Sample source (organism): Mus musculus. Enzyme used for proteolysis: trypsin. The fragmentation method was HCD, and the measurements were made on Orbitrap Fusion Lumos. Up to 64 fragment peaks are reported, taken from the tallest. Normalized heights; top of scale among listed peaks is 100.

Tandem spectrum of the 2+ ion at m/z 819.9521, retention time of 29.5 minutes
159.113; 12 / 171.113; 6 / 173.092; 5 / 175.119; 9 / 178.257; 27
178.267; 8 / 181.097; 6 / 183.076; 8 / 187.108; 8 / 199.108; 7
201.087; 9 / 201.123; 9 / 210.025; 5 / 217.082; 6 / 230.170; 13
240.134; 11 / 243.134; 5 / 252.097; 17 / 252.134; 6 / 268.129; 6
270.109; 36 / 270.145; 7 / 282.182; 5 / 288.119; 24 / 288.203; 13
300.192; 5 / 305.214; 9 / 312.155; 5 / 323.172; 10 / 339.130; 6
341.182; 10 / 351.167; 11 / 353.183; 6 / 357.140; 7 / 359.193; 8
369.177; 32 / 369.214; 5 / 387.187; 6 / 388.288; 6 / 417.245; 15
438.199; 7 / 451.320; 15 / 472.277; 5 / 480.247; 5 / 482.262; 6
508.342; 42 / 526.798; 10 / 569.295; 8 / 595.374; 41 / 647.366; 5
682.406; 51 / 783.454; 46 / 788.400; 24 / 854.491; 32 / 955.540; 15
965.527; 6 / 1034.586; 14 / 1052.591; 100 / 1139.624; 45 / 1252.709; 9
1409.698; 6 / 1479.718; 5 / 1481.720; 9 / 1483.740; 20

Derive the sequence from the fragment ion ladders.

Given a precursor m/z of 819.9521 and a charge of 2+, the neutral mass equals 1637.890 Da.

The y-ion series, read from the C-terminus, with a start of 19.018 (water plus a proton):
y1 451.320: +432.302 = K(+304.21)
y2 508.342: +57.022 = G
y3 595.374: +87.032 = S
y4 682.406: +87.032 = S
y5 783.454: +101.048 = T
y6 854.491: +71.037 = A
y7 955.540: +101.049 = T
y8 1052.591: +97.051 = P
y9 1139.624: +87.033 = S
y10 1252.709: +113.085 = L/I
Between the last y ion and the whole peptide (MH+): 386.19 = a stretch of undetermined residues

b-ion ladder, read starting at the N-terminus, from a single proton (1.007):
b2 201.087: +200.080 = a mass that would fit A + E
b3 288.119: +87.032 = S
b4 387.187: +99.068 = V

Sequence with mass gaps: <gap 200.080>SVLSPTATSSGK(tmtpro). Read L as L or I.

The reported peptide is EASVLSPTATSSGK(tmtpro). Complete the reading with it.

EA weighs 200.080, for the gap of 200.080.
Calculated mass 1637.880 Da; observed 1637.890 Da.

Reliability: firm
Peak annotations:
int. SV-CO 159.113
int. PT-CO 171.113
a2 173.092
int. PT-H2O 181.097
b2-H2O 183.076
int. SV 187.108
int. PT 199.108
b2 201.087
int. LS 201.123
int. PTA-H2O 252.134
b3-H2O 270.109
int. PTA 270.145
int. SVL-H2O 282.182
b3 288.119
int. SVL 300.192
intact tag 305.214
a4 359.193
b4-H2O 369.177
b4 387.187
y1 451.320
b5-H2O 482.262
y2 508.342
y8 2+ 526.798
b6-H2O 569.295
y3 595.374
y4 682.406
y5 783.454
y6 854.491
y7 955.540
y8-H2O 1034.586
y8 1052.591
y9 1139.624
y10 1252.709